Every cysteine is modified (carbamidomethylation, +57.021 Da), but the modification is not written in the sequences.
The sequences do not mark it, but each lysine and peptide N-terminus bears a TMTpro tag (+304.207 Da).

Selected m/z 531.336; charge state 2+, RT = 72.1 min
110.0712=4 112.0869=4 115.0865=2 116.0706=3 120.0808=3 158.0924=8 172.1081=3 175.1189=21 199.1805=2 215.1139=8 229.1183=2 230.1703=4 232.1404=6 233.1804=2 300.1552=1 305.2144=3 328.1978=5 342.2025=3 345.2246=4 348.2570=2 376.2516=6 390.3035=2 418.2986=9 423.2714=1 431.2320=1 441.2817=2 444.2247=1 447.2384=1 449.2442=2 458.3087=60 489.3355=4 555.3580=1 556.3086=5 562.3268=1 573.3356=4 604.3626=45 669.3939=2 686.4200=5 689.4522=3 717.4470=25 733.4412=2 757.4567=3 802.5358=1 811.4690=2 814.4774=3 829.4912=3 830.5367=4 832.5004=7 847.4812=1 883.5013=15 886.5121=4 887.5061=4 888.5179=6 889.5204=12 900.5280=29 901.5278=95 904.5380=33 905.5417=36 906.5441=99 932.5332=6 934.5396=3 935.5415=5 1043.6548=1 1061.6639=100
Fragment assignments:
ion	m/z
y1	175.1189
y2	232.1404
y3	345.2246
y4	458.3087
y5	573.3356
y6	686.4200
b1	376.2516
b2	489.3355
b3	604.3626
b4	717.4470
b5	830.5367
y1-NH3	158.0924
y2-NH3	215.1139
y3-NH3	328.1978
y4-NH3	441.2817
y5-NH3	556.3086
y6-NH3	669.3939
a1	348.2570
a4	689.4522
a5	802.5358
precursor	1061.6639
int IDL	342.2025
immonium R-NH3	112.0869
intact tag	305.2144
Peptide call: AIDLIGR 95%
Modified residues: only the fixed ones
Precursor neutral mass: 1060.657 Da
Specificity: one end was not made by the enzyme
Residues whose order the peaks leave open: none

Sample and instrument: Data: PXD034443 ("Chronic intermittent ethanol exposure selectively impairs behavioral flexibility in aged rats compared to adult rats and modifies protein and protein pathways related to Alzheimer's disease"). Organism: Rattus norvegicus. Conditions of this sample: material: hippocampus; time: young adult (8 weeks old at start); tmt mix: ethanol gavage and water gavage rats; fraction: 10. Cleavage enzyme: trypsin. Run on Q Exactive HF.